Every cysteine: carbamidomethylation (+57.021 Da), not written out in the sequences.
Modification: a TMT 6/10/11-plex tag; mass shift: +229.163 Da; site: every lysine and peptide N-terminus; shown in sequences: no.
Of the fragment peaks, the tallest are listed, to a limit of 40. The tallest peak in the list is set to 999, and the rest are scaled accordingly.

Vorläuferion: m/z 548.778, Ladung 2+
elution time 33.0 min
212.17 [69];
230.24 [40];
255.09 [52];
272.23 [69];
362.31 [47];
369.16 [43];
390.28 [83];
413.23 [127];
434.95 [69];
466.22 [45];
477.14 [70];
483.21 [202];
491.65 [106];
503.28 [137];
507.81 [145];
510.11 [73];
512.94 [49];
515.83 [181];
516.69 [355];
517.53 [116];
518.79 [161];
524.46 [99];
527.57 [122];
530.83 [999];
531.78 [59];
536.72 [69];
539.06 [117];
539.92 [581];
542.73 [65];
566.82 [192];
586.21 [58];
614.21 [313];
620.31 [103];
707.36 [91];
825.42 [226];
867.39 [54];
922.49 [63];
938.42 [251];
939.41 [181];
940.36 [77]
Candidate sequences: {"CSHPNPR": 0.98}
Formula: C42[13C]4H74N15[15N]O13S
Share of listed intensity explained: 36%
Bond coverage: 5 of 6
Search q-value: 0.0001
Neutral mass: 1095.541 Da
Peptide ends: one end was not made by the enzyme
Order not fixed by the main ion series: P4-N5
Labelled peaks: 255.09 (y2-17), 272.23 (y2), 362.31 (a1), 369.16 (y3-17), 390.28 (b1), 413.23 (b5^2), 466.22 (y4-17), 477.14 (b2), 483.21 (y4), 539.92 (precursor-18^2), 586.21 (a3), 614.21 (b3), 620.31 (y5), 707.36 (y6), 825.42 (b5), 922.49 (b6)

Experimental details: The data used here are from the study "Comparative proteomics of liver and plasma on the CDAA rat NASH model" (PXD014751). The specimen is from Rattus norvegicus. Digest: trypsin. Spectra from Orbitrap Fusion Lumos, fragmentation method CID. Fragments were measured at unit resolution, so match them within 0.5 m/z.